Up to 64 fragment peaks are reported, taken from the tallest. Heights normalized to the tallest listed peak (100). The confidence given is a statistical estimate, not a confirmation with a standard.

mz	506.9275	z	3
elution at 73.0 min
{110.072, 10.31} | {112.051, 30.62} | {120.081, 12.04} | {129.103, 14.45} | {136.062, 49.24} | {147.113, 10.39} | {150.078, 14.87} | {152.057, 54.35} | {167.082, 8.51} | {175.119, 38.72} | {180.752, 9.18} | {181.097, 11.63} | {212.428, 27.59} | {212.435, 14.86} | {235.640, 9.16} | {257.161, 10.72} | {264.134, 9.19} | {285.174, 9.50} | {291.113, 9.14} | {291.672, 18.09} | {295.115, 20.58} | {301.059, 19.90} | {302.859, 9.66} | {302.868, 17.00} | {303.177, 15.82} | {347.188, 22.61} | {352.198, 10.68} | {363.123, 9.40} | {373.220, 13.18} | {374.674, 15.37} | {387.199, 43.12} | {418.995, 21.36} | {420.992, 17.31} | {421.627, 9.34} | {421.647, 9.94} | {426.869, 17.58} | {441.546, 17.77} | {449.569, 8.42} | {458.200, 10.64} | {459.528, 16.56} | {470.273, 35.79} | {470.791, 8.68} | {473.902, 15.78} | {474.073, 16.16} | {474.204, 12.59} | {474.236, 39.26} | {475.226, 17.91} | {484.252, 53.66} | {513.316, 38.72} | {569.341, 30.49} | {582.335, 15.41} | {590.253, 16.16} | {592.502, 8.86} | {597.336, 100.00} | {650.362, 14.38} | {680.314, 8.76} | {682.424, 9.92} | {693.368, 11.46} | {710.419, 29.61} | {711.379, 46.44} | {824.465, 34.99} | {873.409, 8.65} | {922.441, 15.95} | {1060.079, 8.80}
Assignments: 175.119 is y1, 303.177 is y2, 513.316 is y4, 257.161 is y4 2+, 680.314 is y5, 922.441 is y7, 387.199 is b3, 484.252 is b4, 597.336 is b5, 710.419 is b6, 582.335 is y5-H3PO4, 291.672 is y5-H3PO4 2+, 711.379 is y6-H3PO4, 824.465 is y7-H3PO4, 569.341 is a5, 682.424 is a6
Candidate sequences:
  RTEPILES[Phospho]PLQR | very high, 99%
Mods: phosphorylation on S8 | Elemental formula: C62H108N19O23P | Calculated mass: 1517.7603 Da | Precursor error: +0.2 ppm | Bond coverage: 8 of 11 | From protein: TRAF2 and NCK-interacting protein kinase (TNIK, Q9UKE5) | Position in protein: 713-724 | Precursor neutral mass: 1517.761 Da

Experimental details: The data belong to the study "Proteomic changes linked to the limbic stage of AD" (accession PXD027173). Taxon: Homo sapiens. Cleavage enzyme: trypsin. Fragmentation by HCD; spectra measured on Q Exactive HF.